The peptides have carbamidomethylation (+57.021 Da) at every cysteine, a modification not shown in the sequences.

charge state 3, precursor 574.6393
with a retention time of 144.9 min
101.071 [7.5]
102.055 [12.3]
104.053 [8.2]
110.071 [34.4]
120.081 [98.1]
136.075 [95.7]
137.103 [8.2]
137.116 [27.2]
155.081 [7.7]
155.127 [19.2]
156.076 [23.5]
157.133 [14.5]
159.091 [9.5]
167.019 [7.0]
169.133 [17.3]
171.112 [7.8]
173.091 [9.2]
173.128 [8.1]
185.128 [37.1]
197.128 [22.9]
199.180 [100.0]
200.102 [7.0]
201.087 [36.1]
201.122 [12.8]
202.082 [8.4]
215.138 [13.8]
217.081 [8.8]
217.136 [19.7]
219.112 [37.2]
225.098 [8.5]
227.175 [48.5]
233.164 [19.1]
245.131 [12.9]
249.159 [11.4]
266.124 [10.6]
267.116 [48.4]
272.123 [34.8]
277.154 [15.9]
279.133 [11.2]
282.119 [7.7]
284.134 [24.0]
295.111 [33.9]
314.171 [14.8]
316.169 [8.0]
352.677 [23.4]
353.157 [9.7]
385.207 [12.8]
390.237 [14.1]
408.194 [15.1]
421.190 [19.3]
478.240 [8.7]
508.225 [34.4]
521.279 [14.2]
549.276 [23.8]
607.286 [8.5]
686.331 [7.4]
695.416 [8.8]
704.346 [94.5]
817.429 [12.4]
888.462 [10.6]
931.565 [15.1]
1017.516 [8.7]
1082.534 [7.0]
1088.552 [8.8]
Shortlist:
#1 LLYMLAEALPVSHGAH, 99%
Modified residues: none | Molecular formula: C79H124N20O21S | Bond coverage: 12 of 15 | Observed mass: 1720.896 Da | Stretches of unproven order: P10-V11, G14-A15
Peaks accounted for: 199.180 (a2) | 136.075 (Y immonium) | 704.346 (y7) | 227.175 (b2) | 267.116 (int(YM-28)) | 185.128 (int(LA)) | 201.087 (int(AE)) | 272.123 (int(AEA)) | 508.225 (y5) | 110.071 (H immonium) | 295.111 (int(YM)) | 284.134 (y3) | 549.276 (int(PVSHGA)) | 156.076 (y1) | 352.677 (y7^2) | 197.128 (int(PV)) | 217.136 (int(ML-28)) | 421.190 (y4) | 169.133 (int(PV-28)) | 277.154 (int(LY)) | 408.194 (int(LYM)) | 314.171 (int(LAE)) | 157.133 (int(LA-28)) | 521.279 (b4) | 390.237 (b3) | 245.131 (int(ML)) | 385.207 (int(LAEA)) | 817.429 (y8) | 102.055 (E immonium) | 249.159 (int(LY-28)) | 888.462 (y9) | 266.124 (y3-18) | 353.157 (int(SHGA)) | 173.091 (int(AE-28)) | 1088.552 (y11) | 478.240 (int(PVSHG)) | 1017.516 (y10) | 225.098 (int(SH)) | 104.053 (M immonium) | 316.169 (int(MLA)) | 282.119 (int(SHG)) | 686.331 (y7-18)

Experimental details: Species: Homo sapiens. The peptide ions were fragmented by HCD.